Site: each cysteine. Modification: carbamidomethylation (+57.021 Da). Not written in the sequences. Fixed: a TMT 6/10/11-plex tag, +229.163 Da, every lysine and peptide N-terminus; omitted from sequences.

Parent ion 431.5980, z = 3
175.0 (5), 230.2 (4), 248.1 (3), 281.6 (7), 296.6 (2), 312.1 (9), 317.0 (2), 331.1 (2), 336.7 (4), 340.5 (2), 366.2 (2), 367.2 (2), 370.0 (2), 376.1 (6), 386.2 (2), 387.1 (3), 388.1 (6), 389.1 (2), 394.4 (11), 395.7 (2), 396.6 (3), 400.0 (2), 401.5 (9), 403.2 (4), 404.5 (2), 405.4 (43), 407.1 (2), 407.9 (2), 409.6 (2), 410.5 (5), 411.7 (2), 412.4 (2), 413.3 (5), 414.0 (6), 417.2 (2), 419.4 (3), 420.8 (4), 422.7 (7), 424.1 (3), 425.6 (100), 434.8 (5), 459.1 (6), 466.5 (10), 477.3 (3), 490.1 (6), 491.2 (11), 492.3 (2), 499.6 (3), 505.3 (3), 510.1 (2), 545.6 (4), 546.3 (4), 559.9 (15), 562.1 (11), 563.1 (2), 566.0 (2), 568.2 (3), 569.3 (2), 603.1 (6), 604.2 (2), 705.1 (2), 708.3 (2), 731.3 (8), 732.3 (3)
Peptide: LFLQHIHR (prob. 99%)
Mass error: +0.4 ppm; Intensity explained: 44%; Bond coverage: 4 of 7; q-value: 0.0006; Protein: Rho GTPase-activating protein 35 (Arhgap35, Q91YM2); Species: Mus musculus
Assigned peaks: 175.0 is y1 | 281.6 is y4++ | 312.1 is y2 | 425.6 is prec-H2O+++ | 490.1 is b2 | 491.2 is b6++ | 559.9 is b7++ | 562.1 is y4 | 563.1 is y4 13C | 731.3 is b4 | 732.3 is b4 13C

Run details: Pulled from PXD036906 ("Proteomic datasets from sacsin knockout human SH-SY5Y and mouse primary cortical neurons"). Sample from Mus musculus. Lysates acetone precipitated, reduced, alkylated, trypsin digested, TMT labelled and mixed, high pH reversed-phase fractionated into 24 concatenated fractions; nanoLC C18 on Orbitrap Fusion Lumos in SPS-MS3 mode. The enzyme used for digestion was trypsin. Frag. method: CID. Fragment tolerance: 0.5 m/z.